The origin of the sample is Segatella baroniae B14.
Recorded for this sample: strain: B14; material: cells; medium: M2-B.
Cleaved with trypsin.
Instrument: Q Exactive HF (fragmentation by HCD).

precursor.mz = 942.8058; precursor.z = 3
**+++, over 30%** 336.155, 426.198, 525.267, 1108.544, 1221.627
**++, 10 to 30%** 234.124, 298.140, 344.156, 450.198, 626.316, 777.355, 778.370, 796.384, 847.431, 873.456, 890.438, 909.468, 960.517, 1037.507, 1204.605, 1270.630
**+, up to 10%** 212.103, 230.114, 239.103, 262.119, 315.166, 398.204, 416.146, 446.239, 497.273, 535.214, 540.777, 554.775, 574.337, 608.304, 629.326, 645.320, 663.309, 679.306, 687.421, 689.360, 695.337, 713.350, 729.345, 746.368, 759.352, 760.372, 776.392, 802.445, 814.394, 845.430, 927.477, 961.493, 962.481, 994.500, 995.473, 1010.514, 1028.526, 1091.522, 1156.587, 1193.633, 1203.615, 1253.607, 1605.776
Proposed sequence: NFSADKNIFAIPAEQVTSTITQNPGY [99%]
Mods: none; Monoisotopic mass: 2825.3872 Da; Matched intensity: 66%; Backbone bonds with an ion: 12 of 25; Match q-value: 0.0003; Source protein: Outer membrane protein (PBR_0331, D8DXY2); Species: Segatella baroniae; Order taken from the database: N1-F2, S3-D5, P12-I20, T21-Q22, G25-Y26
Peaks accounted for: y2 at 239.103; y3 at 336.155; y4 at 450.198; y6 at 679.306; y15 at 1605.776; b2 at 262.119; b5 at 535.214; b6 at 663.309; b7 at 777.355; b8 at 890.438; b9 at 1037.507; b10 at 1108.544; b10++ at 554.775; b11 at 1221.627; b10-NH3 at 1091.522; b11-H2O at 1203.615; b11-NH3 at 1204.605; a2 at 234.124; a11 at 1193.633; internal NP at 212.103; internal TQ at 230.114; internal PAE at 298.140; internal ADK at 315.166; internal TQN at 344.156; internal PAEQ at 426.198; internal NIFA at 446.239; internal PAEQV at 525.267; internal PAEQVT at 626.316